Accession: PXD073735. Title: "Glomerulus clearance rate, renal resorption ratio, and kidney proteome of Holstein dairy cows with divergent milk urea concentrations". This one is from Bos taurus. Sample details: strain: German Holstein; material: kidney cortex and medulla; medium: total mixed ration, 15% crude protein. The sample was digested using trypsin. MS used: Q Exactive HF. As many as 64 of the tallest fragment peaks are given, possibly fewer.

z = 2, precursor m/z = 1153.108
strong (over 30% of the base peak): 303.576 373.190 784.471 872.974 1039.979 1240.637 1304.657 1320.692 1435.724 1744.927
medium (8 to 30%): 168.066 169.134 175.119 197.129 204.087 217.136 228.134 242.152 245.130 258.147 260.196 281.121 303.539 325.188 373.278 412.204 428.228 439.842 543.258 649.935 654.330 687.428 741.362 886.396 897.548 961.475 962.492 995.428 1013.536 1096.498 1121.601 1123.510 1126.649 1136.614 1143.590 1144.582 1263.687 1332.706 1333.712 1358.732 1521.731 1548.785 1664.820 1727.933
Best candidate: LMQSTPVIDGHNDLPWQLLK (confidence 0.99)
PTMs: none | Formula: C104H165N27O30S | Calculated monoisotopic mass: 2304.1936 Da | Matched intensity: 47% | Bonds covered: 11 of 19 | From protein: Dipeptidase 1 (DPEP1, Q3SZM7) | Protein positions: 26-45 | Taxon: Bos taurus | Neutral mass: 2304.201 Da
Peak annotations: 169.134 (int. PV-CO), 197.129 (int. PV), 217.136 (a2), 245.130 (b2), 260.196 (y2), 373.190 (b3), 373.278 (y3), 428.228 (int. WQL), 543.258 (b5-H2O), 687.428 (y5), 784.471 (y6), 872.974 (y15++), 897.548 (y7), 1144.582 (p-NH3++), 1263.687 (y10), 1320.692 (y11), 1435.724 (y12), 1521.731 (b14), 1727.933 (y15-NH3), 1744.927 (y15)